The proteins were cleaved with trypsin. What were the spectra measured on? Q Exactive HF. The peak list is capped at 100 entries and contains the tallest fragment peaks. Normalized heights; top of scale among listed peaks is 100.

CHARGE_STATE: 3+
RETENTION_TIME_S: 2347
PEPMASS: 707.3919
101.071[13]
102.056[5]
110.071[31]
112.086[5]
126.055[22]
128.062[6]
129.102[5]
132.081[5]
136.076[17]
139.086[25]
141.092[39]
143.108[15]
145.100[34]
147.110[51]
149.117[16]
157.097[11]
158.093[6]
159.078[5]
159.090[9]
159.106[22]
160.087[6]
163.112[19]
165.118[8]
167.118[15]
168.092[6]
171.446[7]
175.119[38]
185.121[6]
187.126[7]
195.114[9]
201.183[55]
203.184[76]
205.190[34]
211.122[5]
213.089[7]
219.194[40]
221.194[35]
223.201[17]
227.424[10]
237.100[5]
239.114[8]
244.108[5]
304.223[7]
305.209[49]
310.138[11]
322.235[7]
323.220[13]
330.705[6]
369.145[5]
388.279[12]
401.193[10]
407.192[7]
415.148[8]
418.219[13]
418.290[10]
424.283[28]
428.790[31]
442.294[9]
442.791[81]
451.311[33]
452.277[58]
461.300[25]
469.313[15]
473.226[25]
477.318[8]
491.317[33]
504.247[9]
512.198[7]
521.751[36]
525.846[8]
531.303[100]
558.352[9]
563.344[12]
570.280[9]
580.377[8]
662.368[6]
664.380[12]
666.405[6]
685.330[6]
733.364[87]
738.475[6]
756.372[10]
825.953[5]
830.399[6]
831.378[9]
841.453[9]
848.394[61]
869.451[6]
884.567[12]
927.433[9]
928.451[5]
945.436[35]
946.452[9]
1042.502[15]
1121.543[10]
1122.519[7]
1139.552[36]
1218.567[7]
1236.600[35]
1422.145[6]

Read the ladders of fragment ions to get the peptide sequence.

The precursor m/z of 707.3919 at charge 3+ translates to a neutral mass of 2119.154 Da.

From the C-terminus, the y series, with water plus one proton (19.018) as its origin:
y1 175.119: +156.101 = R
y3 418.219: +243.100 = a gap that fits D + Q, or E + N, or G + W (order open)
y4 531.303: +113.084 = L/I
y6 733.364: +202.061 = a gap that fits A + M, or D + S (order open)
y7 848.394: +115.030 = a mass that would fit D
y8 945.436: +97.042 = P
y9 1042.502: +97.066 = P
y10 1139.552: +97.050 = P
y11 1236.600: +97.048 = P
End of the y ladder to MH+: 883.56 = a gap that fits F + K(+304.21), after taking off the terminal +304.21 (order open)

b ions: N-terminus first, starting mass one proton (1.007):
b1 452.277: +451.270 = F with the terminal +304.21
b2 884.567: +432.290 = K(+304.21)

These steps get as far as [+304.2054]-FK[+304.2054]PPPP[115.030 Da][202.061 Da]L[243.100 Da]R, leaving the gaps open. I and L are not distinguished.

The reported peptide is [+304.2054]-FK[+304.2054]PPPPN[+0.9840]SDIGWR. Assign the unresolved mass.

115.030: N[+0.9840], 115.027 by calculation
202.061: SD, 202.059 by calculation
243.100: GW, 243.101 by calculation
The whole peptide comes to 2119.168 Da, against 2119.154 measured.

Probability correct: 99%
Interpreted peaks: 112.086 -> Imm-R-NH3, 158.093 -> y1-NH3, 159.090 -> Imm-W, 167.118 -> internal PP-CO, 175.119 -> y1, 195.114 -> internal PP, 213.089 -> internal PN[+0.9840], 244.108 -> internal GW, 310.138 -> internal PPN[+0.9840], 401.193 -> y3-NH3, 407.192 -> internal PPPN[+0.9840], 415.148 -> internal PN[+0.9840]SD, 418.219 -> y3, 424.283 -> a1, 442.791 -> b2++, 452.277 -> b1, 473.226 -> y8++, 491.317 -> b3++, 504.247 -> internal PPPPN[+0.9840], 512.198 -> internal PPN[+0.9840]SD, 521.751 -> y9++, 531.303 -> y4, 570.280 -> y10++, 733.364 -> y6, 825.953 -> y12-H2O++, 831.378 -> y7-NH3, 848.394 -> y7, 884.567 -> b2, 927.433 -> y8-H2O, 945.436 -> y8, 1042.502 -> y9, 1121.543 -> y10-H2O, 1122.519 -> y10-NH3, 1139.552 -> y10, 1218.567 -> y11-H2O, 1236.600 -> y11